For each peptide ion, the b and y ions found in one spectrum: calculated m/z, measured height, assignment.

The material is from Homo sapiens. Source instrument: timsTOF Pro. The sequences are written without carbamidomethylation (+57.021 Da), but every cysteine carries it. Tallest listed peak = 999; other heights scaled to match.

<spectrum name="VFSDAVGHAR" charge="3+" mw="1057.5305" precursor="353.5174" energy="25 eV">
<Mz>246.156 383.215 440.236 449.203 480.238 539.305 610.342 725.369 812.401 813.389</Mz>
<height>724 747 846 519 366 999 640 359 275 206</height>
<annotation>"y2" "y3" "y4" "b4" "y9(2+)" "y5" "y6" "y7" "y8" "b8"</annotation>
</spectrum>

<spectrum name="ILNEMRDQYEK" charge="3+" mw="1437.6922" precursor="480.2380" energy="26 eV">
<Mz>227.175 276.155 341.218 439.219 485.227 549.748 567.277 606.769 663.311 682.304 757.403 838.405 969.446 1098.488 1212.531</Mz>
<height>244 348 123 462 314 484 360 999 905 191 169 106 99 210 111</height>
<annotation>"b2" "y2" "b3" "y3" "y7(2+)" "y8(2+)" "y4" "y9(2+)" "y10(2+)" "y5" "b6" "y6" "y7" "y8" "y9"</annotation>
</spectrum>

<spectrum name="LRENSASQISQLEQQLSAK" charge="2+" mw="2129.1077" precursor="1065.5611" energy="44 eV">
<Mz>418.266 546.325 671.347 803.426 886.438 999.522 1086.554</Mz>
<height>578 522 953 715 578 999 376</height>
<annotation>"y4" "y5" "b6" "y7" "b8" "b9" "b10"</annotation>
</spectrum>